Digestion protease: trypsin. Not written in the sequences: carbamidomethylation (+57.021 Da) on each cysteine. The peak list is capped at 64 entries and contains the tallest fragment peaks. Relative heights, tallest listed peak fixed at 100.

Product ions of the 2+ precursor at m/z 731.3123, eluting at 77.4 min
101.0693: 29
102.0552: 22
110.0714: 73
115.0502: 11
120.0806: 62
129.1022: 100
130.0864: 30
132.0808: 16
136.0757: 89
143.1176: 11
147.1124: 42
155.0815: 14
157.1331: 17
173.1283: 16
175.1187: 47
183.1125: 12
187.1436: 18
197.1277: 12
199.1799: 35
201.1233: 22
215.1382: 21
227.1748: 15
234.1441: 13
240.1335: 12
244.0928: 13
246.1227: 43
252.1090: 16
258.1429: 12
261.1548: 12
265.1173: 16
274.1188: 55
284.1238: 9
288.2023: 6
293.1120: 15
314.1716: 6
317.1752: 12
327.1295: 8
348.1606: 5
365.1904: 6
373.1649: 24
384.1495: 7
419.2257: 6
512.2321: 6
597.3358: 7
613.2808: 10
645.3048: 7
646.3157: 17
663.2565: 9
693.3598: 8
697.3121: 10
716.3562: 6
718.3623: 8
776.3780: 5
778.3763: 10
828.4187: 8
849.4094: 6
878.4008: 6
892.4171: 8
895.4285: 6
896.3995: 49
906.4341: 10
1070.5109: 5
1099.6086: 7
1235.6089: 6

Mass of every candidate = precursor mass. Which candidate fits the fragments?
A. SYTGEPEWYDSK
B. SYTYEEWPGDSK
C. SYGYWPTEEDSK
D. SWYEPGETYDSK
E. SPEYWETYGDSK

Option: D; peptide: SWYEPGETYDSK.

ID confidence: 0.99
Matched peaks: 129.1022: y1-H2O | 136.0757: Y immonium | 274.1188: b2 | 896.3995: y8 | 246.1227: a2 | 147.1124: y1 | 130.0864: y1-NH3 | 102.0552: E immonium | 234.1441: y2 | 613.2808: y5 | 284.1238: internal EPG | 663.2565: internal PGETYD | 512.2321: y4